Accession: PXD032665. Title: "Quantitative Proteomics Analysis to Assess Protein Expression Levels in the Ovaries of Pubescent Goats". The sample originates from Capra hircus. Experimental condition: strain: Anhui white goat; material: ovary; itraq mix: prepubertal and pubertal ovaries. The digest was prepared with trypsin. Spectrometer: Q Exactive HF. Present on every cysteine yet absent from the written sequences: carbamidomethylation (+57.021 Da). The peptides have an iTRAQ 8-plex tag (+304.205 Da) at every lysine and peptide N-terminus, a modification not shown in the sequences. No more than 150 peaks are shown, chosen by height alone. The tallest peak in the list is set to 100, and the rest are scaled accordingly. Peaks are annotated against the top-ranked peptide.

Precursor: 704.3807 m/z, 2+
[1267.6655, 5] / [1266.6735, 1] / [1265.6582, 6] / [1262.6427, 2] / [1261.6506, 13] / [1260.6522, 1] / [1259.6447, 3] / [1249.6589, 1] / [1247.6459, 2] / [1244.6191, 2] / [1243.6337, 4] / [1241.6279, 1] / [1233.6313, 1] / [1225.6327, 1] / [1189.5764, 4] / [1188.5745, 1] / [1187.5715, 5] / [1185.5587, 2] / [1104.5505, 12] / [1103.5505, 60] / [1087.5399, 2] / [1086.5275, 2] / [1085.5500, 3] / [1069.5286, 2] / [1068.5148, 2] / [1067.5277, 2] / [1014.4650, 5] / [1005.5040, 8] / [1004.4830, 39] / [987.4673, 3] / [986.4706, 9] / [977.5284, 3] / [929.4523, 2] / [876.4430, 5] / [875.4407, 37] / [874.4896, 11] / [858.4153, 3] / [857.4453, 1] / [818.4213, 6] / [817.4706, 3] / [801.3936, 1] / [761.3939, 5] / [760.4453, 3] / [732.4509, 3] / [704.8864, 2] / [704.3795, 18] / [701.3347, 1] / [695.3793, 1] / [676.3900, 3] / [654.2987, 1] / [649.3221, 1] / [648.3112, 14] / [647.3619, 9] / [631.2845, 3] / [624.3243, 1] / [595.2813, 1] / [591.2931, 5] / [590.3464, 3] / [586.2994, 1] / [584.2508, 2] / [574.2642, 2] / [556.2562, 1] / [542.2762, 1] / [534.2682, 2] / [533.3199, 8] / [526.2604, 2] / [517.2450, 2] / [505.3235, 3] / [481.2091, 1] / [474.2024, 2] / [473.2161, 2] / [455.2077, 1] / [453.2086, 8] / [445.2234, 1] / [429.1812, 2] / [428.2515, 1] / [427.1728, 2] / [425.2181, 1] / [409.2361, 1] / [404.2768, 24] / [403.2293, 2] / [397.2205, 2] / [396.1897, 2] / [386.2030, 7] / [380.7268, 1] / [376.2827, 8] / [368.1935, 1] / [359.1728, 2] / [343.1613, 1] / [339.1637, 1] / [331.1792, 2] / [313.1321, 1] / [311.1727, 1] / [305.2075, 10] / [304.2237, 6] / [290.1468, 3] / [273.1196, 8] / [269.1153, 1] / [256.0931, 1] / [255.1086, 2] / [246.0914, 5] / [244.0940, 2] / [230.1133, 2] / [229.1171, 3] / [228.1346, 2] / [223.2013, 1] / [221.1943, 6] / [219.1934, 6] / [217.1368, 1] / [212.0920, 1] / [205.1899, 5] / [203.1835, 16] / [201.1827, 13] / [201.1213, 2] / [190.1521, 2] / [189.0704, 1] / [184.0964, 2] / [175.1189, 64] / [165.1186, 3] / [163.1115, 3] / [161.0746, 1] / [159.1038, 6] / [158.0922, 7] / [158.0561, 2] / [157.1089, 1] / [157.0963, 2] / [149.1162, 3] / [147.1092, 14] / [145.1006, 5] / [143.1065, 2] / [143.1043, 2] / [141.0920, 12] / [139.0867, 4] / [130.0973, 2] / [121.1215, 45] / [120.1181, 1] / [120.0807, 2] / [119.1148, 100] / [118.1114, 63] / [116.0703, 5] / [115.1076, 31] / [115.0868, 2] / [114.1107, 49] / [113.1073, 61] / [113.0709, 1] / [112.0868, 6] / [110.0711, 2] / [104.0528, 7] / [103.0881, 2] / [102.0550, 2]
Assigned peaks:
175.1189	y1
290.1468	y2
403.2293	y3
534.2682	y4
591.2931	y5
648.3112	y6
761.3939	y7
818.4213	y8
875.4407	y9
1004.4830	y10
404.2768	b1
533.3199	b2
590.3464	b3
647.3619	b4
760.4453	b5
817.4706	b6
874.4896	b7
1233.6313	b10
157.1089	y1-H2O
158.0922	y1-NH3
273.1196	y2-NH3
386.2030	y3-NH3
517.2450	y4-NH3
574.2642	y5-NH3
631.2845	y6-NH3
801.3936	y8-NH3
858.4153	y9-NH3
986.4706	y10-H2O
376.2827	a1
505.3235	a2
732.4509	a5
695.3793	p-H2O++
704.3795	p++
161.0746	int. GM-CO
189.0704	int. GM
201.1213	int. LD-CO
228.1346	int. GGL
229.1171	int. LD
244.0940	int. EGG
246.0914	int. GGM
359.1728	int. LGGM
102.0550	imm(E)
104.0528	imm(M)
112.0868	imm(R-NH3)
113.1073	tag reporter
114.1107	tag reporter
115.1076	tag reporter
118.1114	tag reporter
119.1148	tag reporter
120.1181	tag reporter
121.1215	tag reporter
704.8864	p++ 13C
876.4430	y9 13C
987.4673	y10-H2O 13C
Assignment: VEGGLGGMLDR (0.99)
Elemental formula: C52[13C]7H102N17[15N]O19S; Precursor error: -1.9 ppm; Matched intensity: 66%; Protein match: Hydroxysteroid 17-beta dehydrogenase 1 (HSD17B1, A0A8C2P600); Position in protein: 505-515; Organism: Capra hircus; Neutral mass: 1406.747 Da